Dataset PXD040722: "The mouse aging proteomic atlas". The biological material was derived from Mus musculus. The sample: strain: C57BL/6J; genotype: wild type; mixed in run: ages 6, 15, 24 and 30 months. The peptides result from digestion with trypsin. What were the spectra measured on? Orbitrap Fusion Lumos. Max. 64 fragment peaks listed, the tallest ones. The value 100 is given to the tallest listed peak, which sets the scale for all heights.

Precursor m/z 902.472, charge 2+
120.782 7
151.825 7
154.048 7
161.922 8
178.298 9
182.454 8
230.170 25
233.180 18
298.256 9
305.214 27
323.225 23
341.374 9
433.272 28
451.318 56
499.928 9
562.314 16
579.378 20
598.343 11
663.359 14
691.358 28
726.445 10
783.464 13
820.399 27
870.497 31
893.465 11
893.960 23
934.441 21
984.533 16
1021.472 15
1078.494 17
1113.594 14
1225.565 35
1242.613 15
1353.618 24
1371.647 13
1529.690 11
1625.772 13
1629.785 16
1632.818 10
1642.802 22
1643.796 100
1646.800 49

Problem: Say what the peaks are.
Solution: 451.318 -> y1 +K[TMTpro] | 579.378 -> y2 +Q | 726.445 -> y3 +F | 783.464 -> y4 +G | 870.497 -> y5 +S | 984.533 -> y6 +N | 433.272 -> b1 +[TMTpro]-Q | 562.314 -> b2 +E | 691.358 -> b3 +E | 820.399 -> b4 +E | 934.441 -> b5 +N | 1021.472 -> b6 +S | 1078.494 -> b7 +G | 1225.565 -> b8 +F | 1353.618 -> b9 +Q | 663.359 -> a3 | 893.465 -> parent-H2O++ | 893.960 -> parent-NH3++ | 305.214 -> cleaved tag

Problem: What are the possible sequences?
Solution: [TMTpro]-QEEENSGFQK[TMTpro], probability 99%

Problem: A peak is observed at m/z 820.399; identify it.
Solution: At m/z 820.399: b4, corresponding to the first 4 residues (QEEE), charge 1+.